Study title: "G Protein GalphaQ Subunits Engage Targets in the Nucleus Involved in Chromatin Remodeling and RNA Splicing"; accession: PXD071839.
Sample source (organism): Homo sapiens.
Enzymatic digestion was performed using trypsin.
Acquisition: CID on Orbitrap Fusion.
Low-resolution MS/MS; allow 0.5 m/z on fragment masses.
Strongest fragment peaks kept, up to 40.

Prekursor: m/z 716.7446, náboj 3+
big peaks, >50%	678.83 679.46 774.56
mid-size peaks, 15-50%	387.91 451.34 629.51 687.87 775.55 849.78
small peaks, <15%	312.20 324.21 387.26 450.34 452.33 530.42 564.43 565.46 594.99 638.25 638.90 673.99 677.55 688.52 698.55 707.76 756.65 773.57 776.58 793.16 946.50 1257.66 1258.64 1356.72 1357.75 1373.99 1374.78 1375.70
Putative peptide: (tmtpro)-MFESFIESVPLLK(tmtpro)
Chance of being right: 90%
Molecular formula: C89[13C]14H164N16[15N]4O26S | Theoretical neutral mass: 2147.2197 Da | Precursor error: -3.6 ppm | Share of listed intensity explained: 80% | Bond coverage: 8 of 12 | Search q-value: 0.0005 | Protein match: cAMP-dependent protein kinase type II-alpha regulatory subunit (PRKAR2A, P13861) | Location: 251-263 | Species: Homo sapiens | Observed mass: 2147.212 Da
Matched peaks: 451.34 [y1] | 564.43 [y2] | 677.55 [y3] | 774.56 [y4] | 387.91 [y4++] | 946.50 [b5] | 530.42 [b6++] | 594.99 [b7++] | 638.25 [b8++] | 1374.78 [b9] | 687.87 [b9++] | 793.16 [b11++] | 849.78 [b12++] | 1257.66 [b8-H2O] | 629.51 [b8-H2O++] | 678.83 [b9-H2O++] | 452.33 [y1 isotope] | 565.46 [y2 isotope] | 775.55 [y4 isotope] | 1258.64 [b8-H2O isotope] | 1375.70 [b9 isotope]